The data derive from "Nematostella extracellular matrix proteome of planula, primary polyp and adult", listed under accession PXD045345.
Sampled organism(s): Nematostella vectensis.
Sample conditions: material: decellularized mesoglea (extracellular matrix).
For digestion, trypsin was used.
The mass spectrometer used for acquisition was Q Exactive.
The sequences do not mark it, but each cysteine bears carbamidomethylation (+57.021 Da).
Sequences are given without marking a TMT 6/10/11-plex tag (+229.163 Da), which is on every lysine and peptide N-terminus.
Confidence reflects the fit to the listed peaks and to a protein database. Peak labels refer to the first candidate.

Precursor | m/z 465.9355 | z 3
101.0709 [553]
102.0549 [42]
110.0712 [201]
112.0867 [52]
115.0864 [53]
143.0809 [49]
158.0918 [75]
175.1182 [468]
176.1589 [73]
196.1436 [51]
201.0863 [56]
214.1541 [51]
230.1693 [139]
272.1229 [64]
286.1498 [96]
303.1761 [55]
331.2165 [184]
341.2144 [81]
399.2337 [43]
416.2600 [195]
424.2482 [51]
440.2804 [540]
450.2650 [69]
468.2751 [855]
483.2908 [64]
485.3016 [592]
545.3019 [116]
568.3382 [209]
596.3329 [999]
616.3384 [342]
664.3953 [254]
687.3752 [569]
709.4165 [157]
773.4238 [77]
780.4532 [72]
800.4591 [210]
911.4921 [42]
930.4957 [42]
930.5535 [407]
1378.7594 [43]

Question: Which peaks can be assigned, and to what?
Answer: 175.1182 [y1], 303.1761 [y2], 416.2600 [y3], 545.3019 [y4], 616.3384 [y5], 687.3752 [y6], 800.4591 [y7], 331.2165 [b1], 468.2751 [b2], 596.3329 [b3], 709.4165 [b4], 780.4532 [b5], 158.0918 [y1-NH3], 286.1498 [y2-NH3], 399.2337 [y3-NH3], 911.4921 [y8-NH3], 450.2650 [b2-H2O], 440.2804 [a2], 568.3382 [a3], 115.0864 [int. AA-CO], 143.0809 [int. AA], 201.0863 [int. AE], 272.1229 [int. AAE], 101.0709 [imm(Q)], 102.0549 [imm(E)], 110.0712 [imm(H)], 112.0867 [imm(R-NH3)], 230.1693 [tag ion]

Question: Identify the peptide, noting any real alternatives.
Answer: THQLAAELQR
Posterior probability: 99%